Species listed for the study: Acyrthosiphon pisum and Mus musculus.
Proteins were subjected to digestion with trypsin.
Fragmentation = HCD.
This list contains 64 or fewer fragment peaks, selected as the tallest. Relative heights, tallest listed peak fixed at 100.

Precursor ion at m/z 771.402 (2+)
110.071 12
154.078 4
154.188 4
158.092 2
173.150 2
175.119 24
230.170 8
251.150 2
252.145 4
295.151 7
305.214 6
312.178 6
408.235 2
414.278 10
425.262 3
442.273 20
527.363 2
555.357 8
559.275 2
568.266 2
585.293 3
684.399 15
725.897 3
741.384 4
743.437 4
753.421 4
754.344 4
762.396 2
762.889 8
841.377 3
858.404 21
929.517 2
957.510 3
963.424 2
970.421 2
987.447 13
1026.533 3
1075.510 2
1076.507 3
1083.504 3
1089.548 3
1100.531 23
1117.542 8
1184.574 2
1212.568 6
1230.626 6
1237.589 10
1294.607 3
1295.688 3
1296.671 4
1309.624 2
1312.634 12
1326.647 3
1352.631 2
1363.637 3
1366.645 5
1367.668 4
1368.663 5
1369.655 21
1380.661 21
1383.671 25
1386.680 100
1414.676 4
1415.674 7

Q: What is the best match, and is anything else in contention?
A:
1. [TMTpro]-HLESWC[Carbamidomethyl]IHR, 99%

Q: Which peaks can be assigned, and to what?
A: H immonium at 110.071, y1-NH3 at 158.092, y1 at 175.119, IH internal at 251.150, y2-NH3 at 295.151, intact tag at 305.214, y2 at 312.178, y3-NH3 at 408.235, a1 at 414.278, y3 at 425.262, b1 at 442.273, a2 at 527.363, b2 at 555.357, b6++ at 559.275, y4-NH3 at 568.266, y4 at 585.293, b3 at 684.399, b4-H2O at 753.421, y5-NH3 at 754.344, parent-H2O++ at 762.396, parent-NH3++ at 762.889, y6-NH3 at 841.377, y6 at 858.404, a5 at 929.517, b5 at 957.510, y7-NH3 at 970.421, y7 at 987.447, y8-NH3 at 1083.504, a6 at 1089.548, y8 at 1100.531, b6 at 1117.542, b7 at 1230.626

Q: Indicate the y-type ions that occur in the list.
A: y1, y2, y3, y4, y6, y7 and y8.

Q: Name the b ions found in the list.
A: b1, b2, b3, b5, b6 and b7.

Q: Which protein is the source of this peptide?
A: NADH dehydrogenase [ubiquinone] 1 beta subcomplex subunit 9 (Ndufb9, Q9CQJ8, Mus musculus), residues 26 to 34.